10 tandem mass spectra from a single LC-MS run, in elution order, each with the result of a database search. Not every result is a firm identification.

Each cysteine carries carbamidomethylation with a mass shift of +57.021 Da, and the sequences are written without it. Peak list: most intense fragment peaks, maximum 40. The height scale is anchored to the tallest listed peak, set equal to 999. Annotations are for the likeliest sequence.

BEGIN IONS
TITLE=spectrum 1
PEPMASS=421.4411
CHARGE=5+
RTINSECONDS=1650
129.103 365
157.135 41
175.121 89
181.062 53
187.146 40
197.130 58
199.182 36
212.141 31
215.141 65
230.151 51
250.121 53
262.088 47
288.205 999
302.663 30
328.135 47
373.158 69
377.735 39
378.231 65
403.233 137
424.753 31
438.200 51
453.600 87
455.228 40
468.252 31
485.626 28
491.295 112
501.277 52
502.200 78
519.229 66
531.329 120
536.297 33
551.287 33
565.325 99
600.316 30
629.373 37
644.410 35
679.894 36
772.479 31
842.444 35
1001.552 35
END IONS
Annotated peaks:
y1: 175.121
LT-CO internal: 187.146
LT-H2O internal: 197.130
TK-H2O internal: 212.141
LT internal: 215.141
TK internal: 230.151
b2: 262.088
y2: 288.205
b3-NH3: 373.158
y6-H2O²⁺: 377.735
y6-NH3²⁺: 378.231
y3: 403.233
y11³⁺: 453.600
b4-CH4SO: 455.228
y12³⁺: 491.295
y8²⁺: 501.277
b4-NH3: 502.200
b4: 519.229
y4: 531.329
y9²⁺: 565.325
y10²⁺: 629.373
y5: 644.410
y11²⁺: 679.894
y6: 772.479
y8: 1001.552
Best candidate: NM(ox)KEILTKKNDQIKDLR
Probability correct: 0.99
Close rivals: none close

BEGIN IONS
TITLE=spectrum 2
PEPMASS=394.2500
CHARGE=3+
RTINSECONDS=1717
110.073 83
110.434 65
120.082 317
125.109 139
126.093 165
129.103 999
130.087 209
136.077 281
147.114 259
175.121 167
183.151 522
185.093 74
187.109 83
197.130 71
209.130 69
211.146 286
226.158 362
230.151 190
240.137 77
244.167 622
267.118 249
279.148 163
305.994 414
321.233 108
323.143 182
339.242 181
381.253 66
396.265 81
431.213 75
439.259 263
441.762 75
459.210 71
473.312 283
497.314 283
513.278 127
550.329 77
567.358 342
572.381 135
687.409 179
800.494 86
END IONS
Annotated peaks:
y1-H2O: 129.103
y1-NH3: 130.087
y1: 147.114
y2-H2O: 226.158
y2: 244.167
b3: 381.253
PILD internal: 439.259
y4: 473.312
y5: 572.381
y6: 687.409
y7: 800.494
Best candidate: (ac)-KPILDVTKPK
Probability correct: 0.99
Close rivals: none close

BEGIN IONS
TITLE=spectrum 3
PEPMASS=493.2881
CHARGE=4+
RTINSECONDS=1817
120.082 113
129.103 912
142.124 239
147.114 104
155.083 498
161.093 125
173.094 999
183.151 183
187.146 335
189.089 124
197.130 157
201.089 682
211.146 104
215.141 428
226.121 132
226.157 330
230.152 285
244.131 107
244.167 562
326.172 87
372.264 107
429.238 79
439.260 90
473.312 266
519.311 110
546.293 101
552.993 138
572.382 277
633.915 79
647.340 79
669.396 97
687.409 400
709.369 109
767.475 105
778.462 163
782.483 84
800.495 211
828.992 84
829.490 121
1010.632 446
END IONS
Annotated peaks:
y1-H2O: 129.103
y1: 147.114
TS-CO internal: 161.093
a2: 173.094
PI-CO internal: 183.151
IT-CO internal: 187.146
TS internal: 189.089
IT-H2O internal: 197.130
b2: 201.089
PI internal: 211.146
IT internal: 215.141
y2-H2O: 226.157
TK internal: 230.152
N(deam)K internal: 244.131
y2: 244.167
y3: 372.264
LDVT internal: 429.238
PILD internal: 439.260
y4: 473.312
y14³⁺: 519.311
y15³⁺: 552.993
y5: 572.382
y11²⁺: 633.915
y6-H2O: 669.396
y6: 687.409
y14²⁺: 778.462
y7-H2O: 782.483
y7: 800.495
y15²⁺: 828.992
y15²⁺ 13C: 829.490
y9: 1010.632
Best candidate: AEITSSN(deam)KKPILDVTKPK
Probability correct: 0.99
Close rivals: none close

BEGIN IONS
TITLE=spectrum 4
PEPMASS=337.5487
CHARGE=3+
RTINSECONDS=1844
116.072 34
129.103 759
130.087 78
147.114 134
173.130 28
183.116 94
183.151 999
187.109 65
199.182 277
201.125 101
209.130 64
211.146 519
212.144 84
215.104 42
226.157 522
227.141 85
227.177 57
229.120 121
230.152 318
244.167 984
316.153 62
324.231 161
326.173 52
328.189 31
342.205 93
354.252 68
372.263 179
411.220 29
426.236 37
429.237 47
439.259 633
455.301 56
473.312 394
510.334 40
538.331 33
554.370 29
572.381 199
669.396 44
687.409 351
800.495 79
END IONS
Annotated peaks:
y1-H2O: 129.103
y1-NH3: 130.087
y1: 147.114
VT-CO internal: 173.130
VT-H2O internal: 183.116
a2: 183.151
DV-CO internal: 187.109
IL-CO internal: 199.182
VT internal: 201.125
b2: 211.146
DV internal: 215.104
y2-H2O: 226.157
y2-NH3: 227.141
IL internal: 227.177
LD internal: 229.120
TK internal: 230.152
y2: 244.167
DVT internal: 316.153
b3: 324.231
LDV internal: 328.189
ILD internal: 342.205
y3-H2O: 354.252
y3: 372.263
LDVT internal: 429.237
b4: 439.259
y4-H2O: 455.301
y4: 473.312
a5: 510.334
b5: 538.331
y5-H2O: 554.370
y5: 572.381
y6-H2O: 669.396
y6: 687.409
y7: 800.495
Best candidate: PILDVTKPK
Probability correct: 0.99
Close rivals: none close

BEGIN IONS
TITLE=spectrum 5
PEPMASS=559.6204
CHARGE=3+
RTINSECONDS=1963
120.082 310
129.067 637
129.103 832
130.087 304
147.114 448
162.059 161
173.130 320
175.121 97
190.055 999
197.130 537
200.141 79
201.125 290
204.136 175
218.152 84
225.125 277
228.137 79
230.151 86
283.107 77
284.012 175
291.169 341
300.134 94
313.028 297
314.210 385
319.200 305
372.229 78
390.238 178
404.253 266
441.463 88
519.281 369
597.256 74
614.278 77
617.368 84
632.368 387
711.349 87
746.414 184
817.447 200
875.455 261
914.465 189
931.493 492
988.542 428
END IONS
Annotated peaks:
y1-H2O: 129.103
y1-NH3: 130.087
y1: 147.114
y2-H2O: 200.141
y2-NH3: 201.125
y2: 218.152
y3: 319.200
y4-H2O: 372.229
y4: 390.238
y6: 617.368
y7: 746.414
y8: 875.455
y9: 988.542
Best candidate: TEN(deam)QKSLEENLATAK
Probability correct: 0.60
Close rivals: TENQ(deam)KSLEENLATAK (0.40)
Same sequence; the site is what is uncertain.

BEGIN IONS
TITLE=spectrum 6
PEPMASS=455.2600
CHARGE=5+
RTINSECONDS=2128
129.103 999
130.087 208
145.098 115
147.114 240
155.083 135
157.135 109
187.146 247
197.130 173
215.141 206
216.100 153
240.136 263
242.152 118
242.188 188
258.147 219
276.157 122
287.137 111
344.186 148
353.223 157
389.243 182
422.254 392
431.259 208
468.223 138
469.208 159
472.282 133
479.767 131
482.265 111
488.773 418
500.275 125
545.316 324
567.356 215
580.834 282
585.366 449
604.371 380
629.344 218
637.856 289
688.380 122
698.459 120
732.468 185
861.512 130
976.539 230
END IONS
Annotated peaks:
y1-H2O: 129.103
y1-NH3: 130.087
y1: 147.114
TI-CO internal: 187.146
TI-H2O internal: 197.130
TI internal: 215.141
TN internal: 216.100
IQ internal: 242.152
b2: 242.188
y2-H2O: 258.147
y2: 276.157
ATN internal: 287.137
TIE internal: 344.186
y3: 389.243
y7-H2O²⁺: 422.254
y7²⁺: 431.259
KTIE internal: 472.282
y8-H2O²⁺: 479.767
y8²⁺: 488.773
y9²⁺: 545.316
b5-H2O: 567.356
y10²⁺: 580.834
b5: 585.366
y5: 604.371
y11-NH3²⁺: 629.344
y11²⁺: 637.856
y12²⁺: 688.380
y6: 732.468
y7: 861.512
y8: 976.539
Best candidate: LKTIEIQATNALDEKSKLEK
Probability correct: 0.90
Close rivals: none close

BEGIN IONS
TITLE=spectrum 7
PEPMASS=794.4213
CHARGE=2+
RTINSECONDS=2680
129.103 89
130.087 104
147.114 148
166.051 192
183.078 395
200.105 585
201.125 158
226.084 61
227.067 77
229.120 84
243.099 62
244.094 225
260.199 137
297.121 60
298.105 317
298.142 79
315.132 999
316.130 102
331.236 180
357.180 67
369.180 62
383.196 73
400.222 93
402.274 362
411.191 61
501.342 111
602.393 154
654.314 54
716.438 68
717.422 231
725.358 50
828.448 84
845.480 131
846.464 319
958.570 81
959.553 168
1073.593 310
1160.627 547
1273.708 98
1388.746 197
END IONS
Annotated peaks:
y1-H2O: 129.103
y1-NH3: 130.087
y1: 147.114
b2-NH3: 183.078
b2: 200.105
LS internal: 201.125
DL internal: 229.120
QD internal: 244.094
y2: 260.199
b3-H2O: 297.121
b3-NH3: 298.105
b3: 315.132
y3: 331.236
QDL internal: 357.180
y4: 402.274
b4-NH3: 411.191
y5: 501.342
y6: 602.393
y7: 717.422
b7-NH3: 725.358
y8-H2O: 828.448
y8: 846.464
y9: 959.553
y10: 1073.593
y11: 1160.627
y12: 1273.708
y13: 1388.746
Best candidate: AQDLSNLEN(deam)TVAALK
Probability correct: 0.95
Close rivals: none close

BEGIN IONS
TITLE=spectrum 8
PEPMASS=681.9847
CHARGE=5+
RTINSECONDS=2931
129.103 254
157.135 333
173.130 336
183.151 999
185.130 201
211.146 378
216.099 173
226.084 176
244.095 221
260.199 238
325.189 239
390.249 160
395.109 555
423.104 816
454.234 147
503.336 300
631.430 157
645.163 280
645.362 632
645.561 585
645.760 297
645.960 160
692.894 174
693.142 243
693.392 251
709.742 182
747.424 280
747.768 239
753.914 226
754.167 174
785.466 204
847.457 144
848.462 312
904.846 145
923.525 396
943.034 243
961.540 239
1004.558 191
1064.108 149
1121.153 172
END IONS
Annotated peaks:
a2: 157.135
b2: 185.130
y5³⁺: 211.146
GGT internal: 216.099
EGG-H2O internal: 226.084
EGG internal: 244.095
PLN internal: 325.189
y3: 390.249
PLNE internal: 454.234
y4: 503.336
y5: 631.430
y28⁵⁺: 645.163
y28⁵⁺ 13C: 645.362
y28⁵⁺ 13C2: 645.561
y28⁵⁺ 13C3: 645.760
y17³⁺: 709.742
y18³⁺: 747.424
y24³⁺: 923.525
y15²⁺: 943.034
y26³⁺: 1004.558
y17²⁺: 1064.108
Best candidate: LAPLNEGGTAELLNKEILRLQEENEKLKSR
Probability correct: 0.90
Close rivals: none close

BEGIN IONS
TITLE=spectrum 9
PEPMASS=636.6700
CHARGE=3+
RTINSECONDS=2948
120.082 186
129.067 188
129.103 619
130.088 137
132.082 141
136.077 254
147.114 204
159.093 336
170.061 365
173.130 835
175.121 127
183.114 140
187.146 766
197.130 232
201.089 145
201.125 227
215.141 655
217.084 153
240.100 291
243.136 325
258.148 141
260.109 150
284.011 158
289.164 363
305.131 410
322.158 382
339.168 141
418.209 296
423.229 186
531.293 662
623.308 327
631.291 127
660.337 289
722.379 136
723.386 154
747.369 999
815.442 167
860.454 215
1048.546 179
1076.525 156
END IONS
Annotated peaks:
immonium Y: 136.077
immonium W: 159.093
y1: 175.121
y2: 289.164
a2: 322.158
y3: 418.209
y4: 531.293
y5: 660.337
y12²⁺: 723.386
y6: 747.369
y7: 860.454
b8: 1048.546
y9: 1076.525
Best candidate: WYLKLQTDISELENR
Probability correct: 0.99
Close rivals: none close

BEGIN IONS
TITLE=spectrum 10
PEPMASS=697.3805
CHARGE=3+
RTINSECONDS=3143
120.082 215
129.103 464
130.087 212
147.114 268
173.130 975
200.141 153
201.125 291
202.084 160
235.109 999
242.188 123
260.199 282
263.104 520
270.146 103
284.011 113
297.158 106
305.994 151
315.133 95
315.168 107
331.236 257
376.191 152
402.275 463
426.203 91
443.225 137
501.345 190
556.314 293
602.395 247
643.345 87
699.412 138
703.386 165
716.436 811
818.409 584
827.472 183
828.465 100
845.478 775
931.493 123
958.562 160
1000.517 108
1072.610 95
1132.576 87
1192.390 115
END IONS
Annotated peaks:
immonium F: 120.082
y1-H2O: 129.103
y1-NH3: 130.087
y1: 147.114
LS-CO internal: 173.130
KA internal: 200.141
LS internal: 201.125
SN internal: 202.084
a2: 235.109
y2-H2O: 242.188
y2: 260.199
b2: 263.104
LSN-H2O internal: 297.158
AQD internal: 315.133
LSN internal: 315.168
y3: 331.236
b3: 376.191
y4: 402.275
KAQD internal: 443.225
y5: 501.345
y6: 602.395
y7-NH3: 699.412
b6: 703.386
y7: 716.436
b7: 818.409
y8-H2O: 827.472
y8: 845.478
b8: 931.493
y9: 958.562
b9-H2O: 1000.517
y10: 1072.610
b10: 1132.576
Best candidate: DFIKAQDLSNLENTVAALK
Probability correct: 0.99
Close rivals: none close

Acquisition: The sample comes from Homo sapiens. Enzymatic digestion was performed using trypsin. Peptides were fragmented with HCD.